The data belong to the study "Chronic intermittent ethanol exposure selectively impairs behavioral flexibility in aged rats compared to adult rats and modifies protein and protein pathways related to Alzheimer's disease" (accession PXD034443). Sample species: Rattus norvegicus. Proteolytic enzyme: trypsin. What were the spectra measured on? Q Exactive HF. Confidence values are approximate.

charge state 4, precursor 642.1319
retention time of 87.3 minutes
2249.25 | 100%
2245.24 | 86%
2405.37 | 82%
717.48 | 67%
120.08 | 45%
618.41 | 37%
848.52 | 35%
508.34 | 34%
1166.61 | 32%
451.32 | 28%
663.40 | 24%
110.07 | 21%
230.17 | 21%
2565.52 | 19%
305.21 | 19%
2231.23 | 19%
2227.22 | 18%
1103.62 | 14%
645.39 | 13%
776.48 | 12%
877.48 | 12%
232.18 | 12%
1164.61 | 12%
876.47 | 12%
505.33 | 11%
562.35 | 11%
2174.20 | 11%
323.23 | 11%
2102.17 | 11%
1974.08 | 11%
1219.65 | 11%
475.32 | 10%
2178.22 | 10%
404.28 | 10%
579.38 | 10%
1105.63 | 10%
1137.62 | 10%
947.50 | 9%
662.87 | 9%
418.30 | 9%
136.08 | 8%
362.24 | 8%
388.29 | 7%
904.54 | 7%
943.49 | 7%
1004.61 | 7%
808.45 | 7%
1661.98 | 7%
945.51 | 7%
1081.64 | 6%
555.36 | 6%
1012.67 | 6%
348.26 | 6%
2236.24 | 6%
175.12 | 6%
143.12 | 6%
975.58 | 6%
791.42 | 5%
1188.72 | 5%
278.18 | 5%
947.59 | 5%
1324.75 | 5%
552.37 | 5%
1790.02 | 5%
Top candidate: [TMTpro]-GLSTLQAVLDSAAEK[TMTpro]K[TMTpro] + a sodium ion in place of a proton (+21.982 Da) (site open) [0.40]; another sequence or form [0.60]
Neutral mass: 2564.498 Da
Peak labels:
2249.25 | 100% = n/a
2245.24 | 86% = n/a
2405.37 | 82% = n/a
717.48 | 67% = n/a
120.08 | 45% = n/a
618.41 | 37% = n/a
848.52 | 35% = n/a
508.34 | 34% = n/a
1166.61 | 32% = n/a
451.32 | 28% = y1
663.40 | 24% = b4
110.07 | 21% = n/a
230.17 | 21% = n/a
2565.52 | 19% = prec
305.21 | 19% = cleaved tag
2231.23 | 19% = n/a
2227.22 | 18% = n/a
1103.62 | 14% = n/a
645.39 | 13% = b4-H2O
776.48 | 12% = b5
877.48 | 12% = n/a
232.18 | 12% = n/a
1164.61 | 12% = n/a
876.47 | 12% = n/a
505.33 | 11% = n/a
562.35 | 11% = b3
2174.20 | 11% = n/a
323.23 | 11% = n/a
2102.17 | 11% = n/a
1974.08 | 11% = n/a
1219.65 | 11% = n/a
475.32 | 10% = b2
2178.22 | 10% = n/a
404.28 | 10% = n/a
579.38 | 10% = n/a
1105.63 | 10% = n/a
1137.62 | 10% = n/a
947.50 | 9% = n/a
662.87 | 9% = n/a
418.30 | 9% = n/a
136.08 | 8% = n/a
362.24 | 8% = b1
388.29 | 7% = n/a
904.54 | 7% = b6
943.49 | 7% = n/a
1004.61 | 7% = n/a
808.45 | 7% = n/a
1661.98 | 7% = y10
945.51 | 7% = n/a
1081.64 | 6% = n/a
555.36 | 6% = n/a
1012.67 | 6% = y3
348.26 | 6% = n/a
2236.24 | 6% = n/a
175.12 | 6% = n/a
143.12 | 6% = n/a
975.58 | 6% = b7
791.42 | 5% = n/a
1188.72 | 5% = n/a
278.18 | 5% = n/a
947.59 | 5% = n/a
1324.75 | 5% = b10
552.37 | 5% = n/a
1790.02 | 5% = y11